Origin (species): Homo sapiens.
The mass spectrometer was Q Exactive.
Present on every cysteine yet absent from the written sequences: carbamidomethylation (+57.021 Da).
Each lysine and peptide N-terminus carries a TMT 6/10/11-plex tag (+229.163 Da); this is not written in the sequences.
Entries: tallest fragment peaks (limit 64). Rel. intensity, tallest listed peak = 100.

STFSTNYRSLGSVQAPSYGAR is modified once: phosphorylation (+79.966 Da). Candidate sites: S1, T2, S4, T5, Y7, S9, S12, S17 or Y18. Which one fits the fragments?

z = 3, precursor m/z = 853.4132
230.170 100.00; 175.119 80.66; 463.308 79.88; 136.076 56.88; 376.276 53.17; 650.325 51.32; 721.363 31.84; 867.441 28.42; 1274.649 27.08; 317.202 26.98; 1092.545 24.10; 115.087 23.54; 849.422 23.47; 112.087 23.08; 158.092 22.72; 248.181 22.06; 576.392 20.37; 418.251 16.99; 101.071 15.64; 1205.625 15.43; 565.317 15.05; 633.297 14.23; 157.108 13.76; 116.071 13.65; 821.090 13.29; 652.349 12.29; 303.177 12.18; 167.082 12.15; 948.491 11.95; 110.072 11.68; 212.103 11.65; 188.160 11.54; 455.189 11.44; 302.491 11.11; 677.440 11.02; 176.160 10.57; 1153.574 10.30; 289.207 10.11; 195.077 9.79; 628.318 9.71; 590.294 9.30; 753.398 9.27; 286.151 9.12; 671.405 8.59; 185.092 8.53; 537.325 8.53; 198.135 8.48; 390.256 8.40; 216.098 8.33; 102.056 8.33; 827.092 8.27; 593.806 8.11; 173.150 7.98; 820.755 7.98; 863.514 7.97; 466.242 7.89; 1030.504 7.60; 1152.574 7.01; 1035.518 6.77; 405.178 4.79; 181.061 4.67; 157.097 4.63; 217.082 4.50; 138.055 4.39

Agreement with b8 2+ at 593.806 and b7 at 1030.504 is found for S9 but not for Y7. The signal assigned to y10 at 1035.518, y11 at 1092.545 and y12 at 1205.625 is compatible with S9 and not with S12. Looking at b8 2+ at 593.806, b5 at 753.398 and b6 at 867.441, the match is with S9, not with T5. It is on S9, making the peptide STFSTNYRS(ph)LGSVQAPSYGAR.

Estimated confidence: 99%
What each peak is:
101.071 Q immonium
112.087 R-NH3 immonium
136.076 Y immonium
157.097 int(PS-CO)
157.108 y1-H2O
158.092 y1-NH3
167.082 int(PS-H2O)
175.119 y1
185.092 int(PS)
216.098 int(TN)
230.170 tag ion
286.151 y3-NH3
289.207 a1
303.177 y3
317.202 b1
390.256 a2
405.178 int(PSYG)
418.251 b2
466.242 y4
537.325 a3
565.317 b3
593.806 b8 2+
628.318 b9-H3PO4 2+
633.297 y6-NH3
650.325 y6
652.349 b4
721.363 y7
753.398 b5
820.755 precursor-H3PO4 3+
821.090 precursor-H3PO4 3+ 13C
849.422 y8
867.441 b6
948.491 y9
1030.504 b7
1035.518 y10
1092.545 y11
1205.625 y12
1274.649 y13-H3PO4